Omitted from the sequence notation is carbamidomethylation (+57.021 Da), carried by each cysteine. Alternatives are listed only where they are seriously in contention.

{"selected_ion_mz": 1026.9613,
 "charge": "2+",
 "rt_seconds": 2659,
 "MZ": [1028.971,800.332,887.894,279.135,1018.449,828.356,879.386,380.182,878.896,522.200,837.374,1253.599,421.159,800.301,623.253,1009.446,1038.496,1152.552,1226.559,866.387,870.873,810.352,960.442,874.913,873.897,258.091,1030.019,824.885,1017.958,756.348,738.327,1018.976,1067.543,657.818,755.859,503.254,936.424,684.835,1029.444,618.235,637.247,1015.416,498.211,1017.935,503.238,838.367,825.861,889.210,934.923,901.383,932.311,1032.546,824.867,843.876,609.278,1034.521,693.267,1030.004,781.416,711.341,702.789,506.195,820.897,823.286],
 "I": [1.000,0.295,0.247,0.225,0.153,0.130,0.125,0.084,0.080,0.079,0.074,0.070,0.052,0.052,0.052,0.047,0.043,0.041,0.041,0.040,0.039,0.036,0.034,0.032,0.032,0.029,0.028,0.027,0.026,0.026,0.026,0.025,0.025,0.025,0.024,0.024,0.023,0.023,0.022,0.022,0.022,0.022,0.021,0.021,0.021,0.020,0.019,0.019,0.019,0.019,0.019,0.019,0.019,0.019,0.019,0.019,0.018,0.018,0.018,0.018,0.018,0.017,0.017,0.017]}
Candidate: EGNNEQRPLNTPCYTPY, high, 85%; alternatively another sequence or form, very low, 15%
Modifications: only the fixed ones; Molecular formula: C87H129N25O31S; Calculated monoisotopic mass: 2051.9007 Da; Cleavages seen: 7 of 16; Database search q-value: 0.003; Precursor neutral mass: 2051.908 Da; Cleavage: one end was not made by the enzyme; Order taken from the database: E1-R7, P8-L9, P12-Y14
Fragment matches: 279.14 y2; 380.18 y3; 800.33 y6; 901.38 y7; 1015.42 y8; 828.36 b7; 1038.50 b9; 1152.55 b10; 1253.60 b11; 837.37 b14^2; 887.89 b15^2; 936.42 b16^2; 810.35 b7-H2O; 878.90 b15-H2O^2; 879.39 b15-NH3^2; 1017.96 prec-H2O^2; 1018.45 prec-NH3^2; 258.09 internal PC; 522.20 internal TPCY

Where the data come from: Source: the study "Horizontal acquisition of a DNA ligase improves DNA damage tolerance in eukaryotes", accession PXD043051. In terms of species, the sample is from Adineta vaga. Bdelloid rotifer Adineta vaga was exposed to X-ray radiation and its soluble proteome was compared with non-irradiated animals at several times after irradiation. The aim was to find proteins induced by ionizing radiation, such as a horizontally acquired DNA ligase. Recorded for this sample: material: whole animal soluble protein extract. Proteolytic enzyme: trypsin. The measurements were made on timsTOF Pro.